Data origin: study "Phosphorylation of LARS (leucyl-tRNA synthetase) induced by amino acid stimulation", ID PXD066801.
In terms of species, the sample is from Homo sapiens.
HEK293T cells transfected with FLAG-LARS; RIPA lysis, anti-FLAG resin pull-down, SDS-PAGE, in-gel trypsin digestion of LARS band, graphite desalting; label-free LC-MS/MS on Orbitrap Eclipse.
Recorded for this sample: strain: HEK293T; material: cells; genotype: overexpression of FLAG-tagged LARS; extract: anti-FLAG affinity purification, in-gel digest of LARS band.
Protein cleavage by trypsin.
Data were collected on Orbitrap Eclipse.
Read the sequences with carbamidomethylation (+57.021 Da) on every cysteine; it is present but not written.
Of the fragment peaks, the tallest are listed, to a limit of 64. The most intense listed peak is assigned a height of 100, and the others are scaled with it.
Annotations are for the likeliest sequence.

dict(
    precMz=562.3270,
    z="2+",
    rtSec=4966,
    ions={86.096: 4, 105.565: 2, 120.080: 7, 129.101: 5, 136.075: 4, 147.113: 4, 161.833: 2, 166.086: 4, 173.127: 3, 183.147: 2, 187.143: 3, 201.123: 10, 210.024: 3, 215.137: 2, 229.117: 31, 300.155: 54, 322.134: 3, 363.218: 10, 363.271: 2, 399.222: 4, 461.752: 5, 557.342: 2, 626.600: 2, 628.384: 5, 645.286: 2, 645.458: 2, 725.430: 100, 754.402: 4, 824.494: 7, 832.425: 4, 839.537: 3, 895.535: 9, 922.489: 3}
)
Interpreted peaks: 557.34: y(5), 628.38: y(6) +A, 725.43: y(7) +P, 363.22: y(7)²⁺, 824.49: y(8) +V, 895.54: y(9) +A, 229.12: b(2) +DL, 300.16: b(3) +A, 399.22: b(4) +V, 201.12: a(2), 187.14: int. LT-CO, 215.14: int. LT, 86.10: imm L/I
Call: DLAVPAALTPR
Confidence: firm, 99%
Alternative assignments: -
PTMs: none
Chemical formula: C50H86N14O15
Calculated monoisotopic mass: 1122.6397 Da
Share of listed intensity explained: 78%
Backbone bonds with an ion: 5 of 10
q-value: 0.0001
Order not shown by the fragments: D1-L2, A7-R11